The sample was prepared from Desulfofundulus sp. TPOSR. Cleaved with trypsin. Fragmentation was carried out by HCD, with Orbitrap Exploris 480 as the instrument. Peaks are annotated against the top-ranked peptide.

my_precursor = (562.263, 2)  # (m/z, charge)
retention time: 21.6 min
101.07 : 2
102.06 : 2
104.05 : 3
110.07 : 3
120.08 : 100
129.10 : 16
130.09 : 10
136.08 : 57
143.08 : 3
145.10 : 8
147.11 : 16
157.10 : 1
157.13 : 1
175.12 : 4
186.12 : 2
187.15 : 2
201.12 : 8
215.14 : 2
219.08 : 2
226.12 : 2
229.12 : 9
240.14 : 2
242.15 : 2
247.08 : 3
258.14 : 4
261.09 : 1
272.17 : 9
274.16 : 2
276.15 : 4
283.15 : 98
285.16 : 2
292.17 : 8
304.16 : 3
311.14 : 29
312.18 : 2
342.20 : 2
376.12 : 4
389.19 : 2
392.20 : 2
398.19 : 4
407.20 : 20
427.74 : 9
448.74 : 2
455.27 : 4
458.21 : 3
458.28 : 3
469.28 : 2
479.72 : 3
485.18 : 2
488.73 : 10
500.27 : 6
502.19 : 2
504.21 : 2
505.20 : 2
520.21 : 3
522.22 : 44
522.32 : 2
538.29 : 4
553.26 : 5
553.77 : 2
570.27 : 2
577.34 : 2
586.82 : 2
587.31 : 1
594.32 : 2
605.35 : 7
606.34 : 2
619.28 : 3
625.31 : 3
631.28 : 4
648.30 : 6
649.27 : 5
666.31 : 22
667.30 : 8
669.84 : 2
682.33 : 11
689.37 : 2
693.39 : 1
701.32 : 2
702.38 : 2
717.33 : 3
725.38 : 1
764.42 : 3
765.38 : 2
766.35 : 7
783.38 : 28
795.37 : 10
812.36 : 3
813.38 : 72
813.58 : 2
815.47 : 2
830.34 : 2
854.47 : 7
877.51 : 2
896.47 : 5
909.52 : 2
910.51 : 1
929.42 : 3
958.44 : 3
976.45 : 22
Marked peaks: y1 +K at 147.11, y2 +E at 276.15, y5 +KDM[Oxidation] at 666.31, y6 +F at 813.38, y6²⁺ at 407.20, y7 +Y at 976.45, y7²⁺ at 488.73, b2 +FY at 311.14, b3 +F at 458.21, y1-H2O at 129.10, y1-NH3 at 130.09, y2-H2O at 258.14, y4-H2O at 520.21, y5-H2O at 648.30, y6-H2O at 795.37, y6-H2O²⁺ at 398.19, y7-H2O at 958.44, y7-H2O²⁺ at 479.72, a2 at 283.15, precursor-H2O²⁺ at 553.26, imm(E) at 102.06, imm(M) at 104.05, imm(F) at 120.08, imm(Y) at 136.08
Assignment: FYFKDM[Oxidation]EK
Posterior probability: 99%
Elemental formula: C53H74N10O15S
Calculated mass: 1122.5056 Da
Bond coverage: 5 of 7
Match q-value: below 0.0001
Residues the ladder does not order: K4-M6